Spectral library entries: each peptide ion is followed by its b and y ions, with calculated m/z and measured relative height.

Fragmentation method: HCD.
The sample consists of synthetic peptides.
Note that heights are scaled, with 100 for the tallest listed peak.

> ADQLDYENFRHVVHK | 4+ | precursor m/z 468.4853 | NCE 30
- 147.113/25 = y1
- 187.071/48 = b2
- 284.172/44 = y2
- 315.130/17 = b3
- 346.198/1 = y8³⁺
- 383.240/13 = y3
- 428.214/2 = b4
- 443.567/10 = y10³⁺
- 461.772/10 = y7²⁺
- 481.909/6 = y11³⁺
- 482.309/3 = y4
- 518.794/34 = y8²⁺
- 519.604/2 = y12³⁺
- 583.315/47 = y9²⁺
- 619.367/2 = y5
- 664.847/70 = y10²⁺
- 722.360/100 = y11²⁺
- 778.902/41 = y12²⁺

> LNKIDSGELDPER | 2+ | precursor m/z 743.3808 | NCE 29
- 175.119/10 = y1
- 228.134/13 = b2
- 356.229/20 = b3
- 401.214/100 = y3
- 469.313/31 = b4
- 516.241/7 = y4
- 584.340/11 = b5
- 629.325/8 = y5
- 629.817/43 = y11²⁺
- 671.372/3 = b6
- 686.839/18 = y12²⁺
- 758.368/3 = y6
- 815.389/12 = y7
- 857.436/3 = b8
- 902.421/24 = y8
- 970.520/2 = b9
- 1017.448/61 = y9
- 1085.547/16 = b10
- 1130.532/36 = y10
- 1258.627/7 = y11

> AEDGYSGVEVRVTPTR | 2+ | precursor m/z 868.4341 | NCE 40
- 175.119/96 = y1
- 201.087/51 = b2
- 276.167/4 = y2
- 316.114/19 = b3
- 373.135/19 = b4
- 373.219/40 = y3
- 474.267/25 = y4
- 479.277/2 = y8²⁺
- 528.812/3 = y9²⁺
- 536.199/3 = b5
- 557.322/9 = y10²⁺
- 573.336/25 = y5
- 600.838/9 = y11²⁺
- 680.252/3 = b7
- 682.370/4 = y12²⁺
- 710.881/100 = y13²⁺
- 768.394/16 = y14²⁺
- 779.321/3 = b8
- 832.916/5 = y15²⁺
- 957.548/5 = y8
- 1113.637/2 = y10
- 1163.533/7 = b11
- 1200.670/4 = y11
- 1363.649/3 = b13

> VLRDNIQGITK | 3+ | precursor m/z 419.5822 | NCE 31
- 147.113/18 = y1
- 213.160/3 = b2
- 248.160/39 = y2
- 299.669/4 = b5²⁺
- 356.211/3 = b6²⁺
- 361.245/5 = y3
- 369.261/3 = b3
- 418.266/42 = y4
- 420.240/15 = b7²⁺
- 484.288/6 = b4
- 522.793/9 = y9²⁺
- 546.325/20 = y5
- 579.336/29 = y10²⁺
- 598.331/100 = b5
- 711.415/21 = b6
- 896.495/3 = b8